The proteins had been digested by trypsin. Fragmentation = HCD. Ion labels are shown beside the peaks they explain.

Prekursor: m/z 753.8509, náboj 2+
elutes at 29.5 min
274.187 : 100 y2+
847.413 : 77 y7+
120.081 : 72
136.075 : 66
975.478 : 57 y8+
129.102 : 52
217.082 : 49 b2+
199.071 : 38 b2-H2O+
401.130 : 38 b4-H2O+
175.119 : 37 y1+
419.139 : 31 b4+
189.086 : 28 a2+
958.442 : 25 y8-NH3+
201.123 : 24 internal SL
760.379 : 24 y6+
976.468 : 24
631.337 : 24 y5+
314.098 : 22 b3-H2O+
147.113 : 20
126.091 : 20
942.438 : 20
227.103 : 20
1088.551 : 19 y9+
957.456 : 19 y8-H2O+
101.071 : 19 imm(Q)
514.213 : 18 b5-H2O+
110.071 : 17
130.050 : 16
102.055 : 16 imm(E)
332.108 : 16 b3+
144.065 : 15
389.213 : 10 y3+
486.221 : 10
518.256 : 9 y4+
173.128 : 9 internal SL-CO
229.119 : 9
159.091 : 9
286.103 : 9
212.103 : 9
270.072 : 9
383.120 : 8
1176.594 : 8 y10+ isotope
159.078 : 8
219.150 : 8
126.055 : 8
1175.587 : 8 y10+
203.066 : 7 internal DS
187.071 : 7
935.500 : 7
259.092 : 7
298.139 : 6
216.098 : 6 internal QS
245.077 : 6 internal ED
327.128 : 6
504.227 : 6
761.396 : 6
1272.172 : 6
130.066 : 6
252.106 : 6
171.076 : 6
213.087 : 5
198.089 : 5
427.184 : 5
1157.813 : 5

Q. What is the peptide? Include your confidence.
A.
1. DTDSLQSQ(deam)IEDVR - 99%